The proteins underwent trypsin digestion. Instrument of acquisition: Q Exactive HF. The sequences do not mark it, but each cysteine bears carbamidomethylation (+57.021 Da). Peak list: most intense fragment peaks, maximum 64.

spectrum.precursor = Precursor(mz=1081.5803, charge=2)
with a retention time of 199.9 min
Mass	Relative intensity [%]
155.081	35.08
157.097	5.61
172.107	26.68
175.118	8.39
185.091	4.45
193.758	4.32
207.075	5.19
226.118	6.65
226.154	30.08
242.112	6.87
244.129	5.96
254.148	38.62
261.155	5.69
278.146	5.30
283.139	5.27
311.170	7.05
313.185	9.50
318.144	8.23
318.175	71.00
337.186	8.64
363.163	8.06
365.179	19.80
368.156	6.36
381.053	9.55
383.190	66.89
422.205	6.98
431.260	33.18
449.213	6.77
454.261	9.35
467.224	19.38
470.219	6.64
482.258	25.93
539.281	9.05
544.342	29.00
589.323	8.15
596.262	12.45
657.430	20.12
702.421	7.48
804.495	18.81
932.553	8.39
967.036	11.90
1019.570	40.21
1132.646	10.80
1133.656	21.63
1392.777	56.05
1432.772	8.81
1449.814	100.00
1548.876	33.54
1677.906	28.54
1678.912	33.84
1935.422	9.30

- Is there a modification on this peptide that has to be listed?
  No modification to report.

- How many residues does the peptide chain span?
  Peptide length = 21 residues.

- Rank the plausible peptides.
  GSSPGVEVGPYLSQFLLIGNK (0.99)

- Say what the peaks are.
  internal PG at 155.081; internal GV at 157.097; internal SP at 185.091; internal SPG at 242.112; y(2)-NH3 at 244.129; internal PGV at 254.148; y(2) at 261.155; internal GPY at 318.144; y(3) at 318.175; internal SQF at 363.163; b(5)-H2O at 368.156; internal PGVE at 383.190; y(4) at 431.260; b(6)-H2O at 467.224; internal PGVEV at 482.258; internal PGVEVG at 539.281; y(5) at 544.342; b(7)-H2O at 596.262; y(6) at 657.430; y(7) at 804.495; y(8) at 932.553; y(9) at 1019.570; y(12) at 1392.777; y(13)-NH3 at 1432.772; y(13) at 1449.814; y(14) at 1548.876; y(15) at 1677.906; y(15) iso1 at 1678.912

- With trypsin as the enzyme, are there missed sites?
  No, none.

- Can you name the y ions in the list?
  y2, y3, y4, y5, y6, y7, y8, y9, y12, y13, y14 and y15.

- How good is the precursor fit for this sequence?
  theoretical_mz=1081.5782; error=+1.9 ppm.

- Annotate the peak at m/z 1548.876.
  Peak at m/z 1548.876, assigned y(14): the last 14 residues (VGPYLSQFLLIGNK), charge 1+.